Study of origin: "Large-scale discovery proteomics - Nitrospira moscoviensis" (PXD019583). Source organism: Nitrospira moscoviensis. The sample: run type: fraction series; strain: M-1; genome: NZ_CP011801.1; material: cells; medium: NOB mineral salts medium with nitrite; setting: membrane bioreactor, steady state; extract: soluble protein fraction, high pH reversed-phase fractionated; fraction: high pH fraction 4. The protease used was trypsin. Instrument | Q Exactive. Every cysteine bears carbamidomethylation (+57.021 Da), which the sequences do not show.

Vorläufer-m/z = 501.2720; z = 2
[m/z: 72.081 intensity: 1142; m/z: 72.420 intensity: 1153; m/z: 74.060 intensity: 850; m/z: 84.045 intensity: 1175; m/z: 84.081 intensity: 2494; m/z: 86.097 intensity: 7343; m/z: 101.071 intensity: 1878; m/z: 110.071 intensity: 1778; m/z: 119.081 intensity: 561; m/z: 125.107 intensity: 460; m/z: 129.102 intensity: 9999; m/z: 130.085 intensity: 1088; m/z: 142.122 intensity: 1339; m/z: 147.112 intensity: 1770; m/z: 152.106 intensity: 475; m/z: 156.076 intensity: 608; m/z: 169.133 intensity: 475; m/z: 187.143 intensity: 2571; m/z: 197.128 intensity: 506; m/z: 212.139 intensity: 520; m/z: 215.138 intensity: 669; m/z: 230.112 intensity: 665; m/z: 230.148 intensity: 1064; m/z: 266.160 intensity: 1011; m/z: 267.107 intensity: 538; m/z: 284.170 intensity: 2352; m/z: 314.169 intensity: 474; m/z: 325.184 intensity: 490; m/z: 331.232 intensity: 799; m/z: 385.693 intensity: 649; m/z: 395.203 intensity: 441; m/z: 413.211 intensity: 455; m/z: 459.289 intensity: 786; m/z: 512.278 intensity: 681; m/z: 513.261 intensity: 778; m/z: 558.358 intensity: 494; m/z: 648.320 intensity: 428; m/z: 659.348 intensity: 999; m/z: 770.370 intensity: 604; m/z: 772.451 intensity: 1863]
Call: LTQFVEHK 99%
Error: -4.7 ppm; Intensity explained: 76%; Cleavages seen: 6 of 7; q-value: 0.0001; From protein: Carrier domain-containing protein (NITMOv2_3387, A0A0K2GFZ8); Location: 72-79
Labelled peaks:
  147.112 y1
  284.170 y2
  413.211 y3
  512.278 y4
  659.348 y5
  215.138 b2
  129.102 y1-H2O
  130.085 y1-NH3
  266.160 y2-H2O
  395.203 y3-H2O
  385.693 y6-NH3 2+
  197.128 b2-H2O
  325.184 b3-H2O
  187.143 a2
  230.112 TQ internal
  267.107 EH internal
  72.081 imm V
  74.060 imm T
  84.045 imm E-H2O
  84.081 imm K-NH3
  86.097 imm L/I
  101.071 imm Q
  110.071 imm H
Looks chimeric with: TKDVVQALK, charge 2, m/z 501.30; its peaks: b2 230.148, y3 331.232, y4 459.289, y5 558.358, y7 772.451